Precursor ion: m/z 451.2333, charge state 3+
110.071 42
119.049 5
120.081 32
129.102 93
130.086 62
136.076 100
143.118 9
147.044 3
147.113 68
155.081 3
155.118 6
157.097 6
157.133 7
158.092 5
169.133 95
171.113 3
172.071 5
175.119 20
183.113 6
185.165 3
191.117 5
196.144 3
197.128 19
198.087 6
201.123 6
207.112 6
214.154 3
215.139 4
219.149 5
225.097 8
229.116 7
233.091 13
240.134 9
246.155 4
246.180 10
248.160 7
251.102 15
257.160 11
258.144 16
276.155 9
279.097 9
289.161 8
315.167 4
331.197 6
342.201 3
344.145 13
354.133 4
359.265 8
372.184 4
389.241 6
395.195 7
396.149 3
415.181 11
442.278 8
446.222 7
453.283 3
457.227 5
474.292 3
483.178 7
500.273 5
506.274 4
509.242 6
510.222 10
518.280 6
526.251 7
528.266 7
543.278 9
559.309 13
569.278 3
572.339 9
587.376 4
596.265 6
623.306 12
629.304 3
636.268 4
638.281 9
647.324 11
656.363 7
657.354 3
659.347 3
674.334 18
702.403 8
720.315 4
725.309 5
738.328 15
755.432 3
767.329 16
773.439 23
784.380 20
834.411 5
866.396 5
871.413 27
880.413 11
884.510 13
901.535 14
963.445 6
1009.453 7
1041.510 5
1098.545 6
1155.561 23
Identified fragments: 110.071 = immonium H | 129.102 = y1-18 | 130.086 = y1-17 | 147.113 = y1 | 169.133 = a2 | 172.071 = int GGG | 197.128 = b2 | 258.144 = y2-18 | 276.155 = y2 | 315.167 = int GGLS | 389.241 = y3 | 396.149 = int HEE | 500.273 = y4-18 | 518.280 = y4 | 569.278 = y11-18^2+ | 647.324 = y5 | 784.380 = y6 | 834.411 = b9 | 871.413 = y7 | 963.445 = b10 | 1041.510 = y9 | 1098.545 = y10 | 1155.561 = y11
Shortlist:
- PVGGGLSHEELEK (high, 99%)
Formula: C58H94N16O21
Calculated mass: 1350.6779 Da
Matched intensity: 44%
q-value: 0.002
Order not fixed by the main ion series: P1-V2, G5-L6

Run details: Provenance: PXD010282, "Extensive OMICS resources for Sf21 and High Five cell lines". The study covers Spodoptera frugiperda and Trichoplusia ni. Recorded for this sample: strain: Sf21; material: cells; extract: tryptic peptides, high pH reversed-phase prefractionated; method: MaxQuant Andromeda peak list, HCD FTMS. Peptides were produced with trypsin as the protease. The peak lists were processed by MaxQuant, which moves fragments of known charge to their 1+ m/z.